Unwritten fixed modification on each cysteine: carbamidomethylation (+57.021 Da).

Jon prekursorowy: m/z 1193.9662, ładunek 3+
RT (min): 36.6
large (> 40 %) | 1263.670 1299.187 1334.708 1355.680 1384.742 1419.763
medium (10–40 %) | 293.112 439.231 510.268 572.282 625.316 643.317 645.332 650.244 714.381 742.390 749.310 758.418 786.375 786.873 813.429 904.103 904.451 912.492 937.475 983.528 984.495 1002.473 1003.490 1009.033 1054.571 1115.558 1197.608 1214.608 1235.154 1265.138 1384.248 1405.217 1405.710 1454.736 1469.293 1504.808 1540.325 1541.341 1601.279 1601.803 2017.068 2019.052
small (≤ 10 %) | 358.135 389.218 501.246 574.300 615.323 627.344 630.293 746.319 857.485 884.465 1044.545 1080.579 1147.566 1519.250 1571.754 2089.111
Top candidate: WGVSAAAVAVAAGPAAAAAPVEEKTEFTVVLANAGANK
Chance of being right: 90%
Modified residues: none
Molecular formula: C160H255N43O50
Matched intensity: 53%
Backbone bonds with an ion: 16 of 37
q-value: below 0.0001
Source protein: Large ribosomal subunit protein bL12 (rplL, Q1D7U4)
Position in protein: 30-67
Order not fixed by the main ion series: W1-A5, P14-A18, P20-V29, N33-A34, G35-K38
Assigned peaks: 389.218 y4 | 501.246 b5 | 572.282 b6 | 574.300 y6 | 615.323 a7 | 625.316 b7-H2O | 643.317 b7 | 645.332 y7 | 742.390 b8 | 758.418 y8 | 813.429 b9 | 857.485 y9 | 912.492 b10 | 983.528 b11 | 1009.033 y19(2+) | 1044.545 y20(2+) | 1054.571 b12 | 1235.154 y25(2+) | 1263.670 y26(2+) | 1299.187 y27(2+) | 1334.708 y28(2+) | 1384.248 y29(2+) | 1384.742 y29(2+) isotope | 1419.763 y30(2+) | 1469.293 y31(2+) | 1504.808 y32(2+) | 1540.325 y33(2+) | 2017.068 y19

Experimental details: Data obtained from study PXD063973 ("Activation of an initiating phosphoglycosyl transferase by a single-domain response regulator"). Sample source (organism): Myxococcus xanthus DK 1622. Sample conditions: strain: DK1622 background; material: cells. Proteolysis: trypsin. Instrument: Orbitrap Exploris 480, HCD.